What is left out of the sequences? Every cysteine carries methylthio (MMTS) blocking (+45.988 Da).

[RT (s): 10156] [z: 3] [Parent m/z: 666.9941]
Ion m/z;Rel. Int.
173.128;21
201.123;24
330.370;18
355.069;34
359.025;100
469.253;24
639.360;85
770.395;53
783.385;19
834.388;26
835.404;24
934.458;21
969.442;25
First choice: SPSSVEPVADM(ox)LMGLFFR - 0.90
Modified residues: oxidation on M11
Elemental formula: C89H139N21O27S2
Cleavages seen: 5 of 17
Order taken from the database: S1-V8, A9-D10, M11-L12, G14-L15, F16-R18
Peak identities: 639.360: y5 | 770.395: y6 | 969.442: b10 | 469.253: y3 | 783.385: b8

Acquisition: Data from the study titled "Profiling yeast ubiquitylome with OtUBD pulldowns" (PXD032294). Taxon: Saccharomyces cerevisiae. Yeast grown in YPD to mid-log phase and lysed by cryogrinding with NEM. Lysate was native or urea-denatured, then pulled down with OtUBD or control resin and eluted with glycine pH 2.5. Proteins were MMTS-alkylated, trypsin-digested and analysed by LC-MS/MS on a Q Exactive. Conditions of this sample: material: whole cell lysate, affinity pulldown eluate; medium: YPD; time: mid-exponential phase. Protein cleavage by trypsin. For these measurements the instrument was Q Exactive.